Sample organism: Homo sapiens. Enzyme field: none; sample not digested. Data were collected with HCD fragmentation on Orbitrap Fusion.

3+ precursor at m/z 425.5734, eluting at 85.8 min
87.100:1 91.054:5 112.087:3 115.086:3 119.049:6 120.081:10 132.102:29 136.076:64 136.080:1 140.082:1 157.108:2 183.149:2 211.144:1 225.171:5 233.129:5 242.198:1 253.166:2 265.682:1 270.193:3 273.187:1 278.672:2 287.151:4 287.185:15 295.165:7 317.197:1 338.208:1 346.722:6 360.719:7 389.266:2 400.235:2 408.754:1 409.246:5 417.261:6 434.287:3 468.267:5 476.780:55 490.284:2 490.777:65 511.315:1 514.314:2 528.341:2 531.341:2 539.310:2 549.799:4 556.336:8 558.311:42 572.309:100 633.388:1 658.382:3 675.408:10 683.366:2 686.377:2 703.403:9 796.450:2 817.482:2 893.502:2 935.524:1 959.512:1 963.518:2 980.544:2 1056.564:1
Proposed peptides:
* RLFRFPYYL (99%)
Calculated monoisotopic mass: 1273.6972 Da
Precursor error: +0.9 ppm
Intensity explained: 64%
Cleavages seen: 7 of 8
Source protein: Zinc finger protein 579 (ZNF579, Q8NAF0)
Residues: 51-59
Protein's organism: Homo sapiens
Fragment assignments:
immonium R-NH3 112.09
immonium F 120.08
y1 132.10
immonium Y 136.08
a2 242.20
b2-NH3 253.17
b2 270.19
b4-NH3(2+) 278.67
b4(2+) 287.19
y2 295.17
b5(2+) 360.72
a3 389.27
b3-NH3 400.24
b6(2+) 409.25
b3 417.26
b7(2+) 490.78
b4-NH3 556.34
b8(2+) 572.31
b5-NH3 703.40
b6 817.48
b7-NH3 963.52
b7 980.54